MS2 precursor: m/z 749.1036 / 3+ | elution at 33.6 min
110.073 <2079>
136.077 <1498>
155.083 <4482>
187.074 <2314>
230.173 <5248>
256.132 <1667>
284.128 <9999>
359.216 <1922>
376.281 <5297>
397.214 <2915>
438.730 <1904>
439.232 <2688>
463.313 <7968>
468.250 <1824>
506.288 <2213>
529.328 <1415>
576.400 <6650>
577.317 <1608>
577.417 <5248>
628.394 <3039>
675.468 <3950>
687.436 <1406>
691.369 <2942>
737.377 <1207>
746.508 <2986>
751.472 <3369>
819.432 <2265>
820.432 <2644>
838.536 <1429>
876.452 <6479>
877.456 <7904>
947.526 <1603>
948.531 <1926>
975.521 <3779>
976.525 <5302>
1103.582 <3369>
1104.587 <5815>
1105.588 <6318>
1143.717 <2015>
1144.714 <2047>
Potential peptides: {"[TMT6plex]-EFANQGVQPGELAVISK[TMT6plex]": 0.99}
Modified residues: a TMT 6/10/11-plex tag on the N-terminus and a TMT 6/10/11-plex tag on K17
Matched intensity: 52%
Bond coverage: 12 of 16
Measured neutral mass: 2244.289 Da
Order not shown by the fragments: A3-N4, P9-L12
Peak assignments:
m/z 376.281: y1+
m/z 463.313: y2+
m/z 576.400: y3+
m/z 675.468: y4+
m/z 746.508: y5+
m/z 359.216: b1+
m/z 506.288: b2+
m/z 691.369: b4+
m/z 819.432: b5+
m/z 876.452: b6+
m/z 975.521: b7+
m/z 1103.582: b8+
m/z 947.526: a7+
m/z 284.128: int PGE
m/z 397.214: int PGEL
m/z 468.250: int PGELA
m/z 230.173: whole tag
m/z 948.531: a7+ isotope

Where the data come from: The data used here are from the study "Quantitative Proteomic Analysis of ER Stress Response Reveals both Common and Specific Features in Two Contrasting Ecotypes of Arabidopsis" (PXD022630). The sample is from Arabidopsis thaliana. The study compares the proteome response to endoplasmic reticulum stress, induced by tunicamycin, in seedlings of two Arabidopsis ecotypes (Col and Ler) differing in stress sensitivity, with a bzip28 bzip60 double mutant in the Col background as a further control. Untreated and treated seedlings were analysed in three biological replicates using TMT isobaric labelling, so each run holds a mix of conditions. Conditions of this sample: material: whole seedlings. The peptides result from digestion with trypsin. Mass spectrometer: Q Exactive. Fragmentation method: HCD.